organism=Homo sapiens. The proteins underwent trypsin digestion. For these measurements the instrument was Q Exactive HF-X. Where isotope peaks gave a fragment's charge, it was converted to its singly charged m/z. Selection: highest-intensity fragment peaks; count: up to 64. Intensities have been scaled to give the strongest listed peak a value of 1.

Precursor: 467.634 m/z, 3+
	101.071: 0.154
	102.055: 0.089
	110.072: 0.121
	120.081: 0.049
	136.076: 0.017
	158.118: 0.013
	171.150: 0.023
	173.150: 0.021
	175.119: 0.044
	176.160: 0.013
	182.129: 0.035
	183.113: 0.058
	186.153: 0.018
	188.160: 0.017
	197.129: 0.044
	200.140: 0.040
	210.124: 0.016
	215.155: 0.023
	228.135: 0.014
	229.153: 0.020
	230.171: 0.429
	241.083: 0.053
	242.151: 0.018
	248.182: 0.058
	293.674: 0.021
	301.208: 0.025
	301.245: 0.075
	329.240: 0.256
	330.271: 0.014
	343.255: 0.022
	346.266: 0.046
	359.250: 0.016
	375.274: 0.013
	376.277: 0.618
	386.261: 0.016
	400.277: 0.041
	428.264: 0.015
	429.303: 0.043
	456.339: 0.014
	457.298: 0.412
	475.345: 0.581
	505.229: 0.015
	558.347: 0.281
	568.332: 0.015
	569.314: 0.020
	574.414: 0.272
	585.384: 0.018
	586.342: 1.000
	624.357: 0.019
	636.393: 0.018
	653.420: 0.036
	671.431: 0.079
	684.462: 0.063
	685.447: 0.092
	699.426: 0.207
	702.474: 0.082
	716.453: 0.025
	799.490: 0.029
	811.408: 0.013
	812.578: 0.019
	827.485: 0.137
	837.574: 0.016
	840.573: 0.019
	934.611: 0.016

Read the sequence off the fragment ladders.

The uncharged mass of the precursor at m/z 467.634 (3+) is 1399.880 Da.

Series: y; read from: C-terminus; start: water plus a proton (19.018):
y1 376.277: +357.259 = K(+229.16)
y2 475.345: +99.068 = V
y3 574.414: +99.069 = V
y4 702.474: +128.060 = Q
Interval from the last y ion to the full peptide (MH+): 698.41 = a gap, not read here

b ions, from the N-terminus, starting at a proton (1.007):
b1 329.240: +328.233 = V with the terminal +229.16
b2 457.298: +128.058 = Q
b3 586.342: +129.044 = E
b4 699.426: +113.084 = L/I
b5 827.485: +128.059 = Q
Last b ion to whole peptide (MH+, less water): 555.39 = a gap, not read here

Peptide matched to the spectrum: [+229.1629]-VQEIQVVK[+229.1629], computed mass 1399.880 Da. The steps do not tell L from I, so the letters chosen there are not shown by the ladders.

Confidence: very strong, 99%
Ion assignments: 101.07 = imm Q, 102.06 = imm E, 200.14 = internal QV-CO, 228.14 = internal QV, 230.17 = cleaved tag, 242.15 = internal IQ, 301.25 = a1, 329.24 = b1, 359.25 = y1-NH3, 376.28 = y1, 429.30 = a2, 457.30 = b2, 475.35 = y2, 558.35 = a3, 568.33 = b3-H2O, 569.31 = b3-NH3, 574.41 = y3, 586.34 = b3, 671.43 = a4, 684.46 = y4-H2O, 685.45 = y4-NH3, 699.43 = b4, 702.47 = y4, 799.49 = a5, 827.49 = b5